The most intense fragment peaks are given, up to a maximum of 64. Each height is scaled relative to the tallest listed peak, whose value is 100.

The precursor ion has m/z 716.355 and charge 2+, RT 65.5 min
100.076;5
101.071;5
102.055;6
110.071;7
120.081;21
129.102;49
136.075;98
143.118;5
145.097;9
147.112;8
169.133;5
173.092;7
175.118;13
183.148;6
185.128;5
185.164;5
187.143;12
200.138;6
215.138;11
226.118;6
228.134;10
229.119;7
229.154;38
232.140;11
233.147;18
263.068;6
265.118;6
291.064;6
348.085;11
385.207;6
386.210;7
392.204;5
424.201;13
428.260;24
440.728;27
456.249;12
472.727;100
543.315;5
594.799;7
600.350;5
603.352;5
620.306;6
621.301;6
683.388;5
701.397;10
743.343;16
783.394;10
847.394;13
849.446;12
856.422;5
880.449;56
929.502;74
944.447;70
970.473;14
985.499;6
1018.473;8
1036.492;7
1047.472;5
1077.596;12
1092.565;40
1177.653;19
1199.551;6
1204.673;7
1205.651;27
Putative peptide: KIEFDSASGTYTL - 45%
Measured neutral mass: 1430.695 Da
Annotation: 102.055 -> imm(E), 120.081 -> imm(F), 136.075 -> imm(Y), 215.138 -> y2-H2O, 233.147 -> y2, 1018.473 -> b10-H2O, 1036.492 -> b10, 1199.551 -> b11

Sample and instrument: The sample under study is from Homo sapiens. Recorded for this sample: material: cells; treatment: bait: FLAG-S-USP46; extract: tandem affinity purification (anti-FLAG then S-protein). The peptides come from proteins digested with trypsin. Which instrument and fragmentation? Q Exactive and HCD.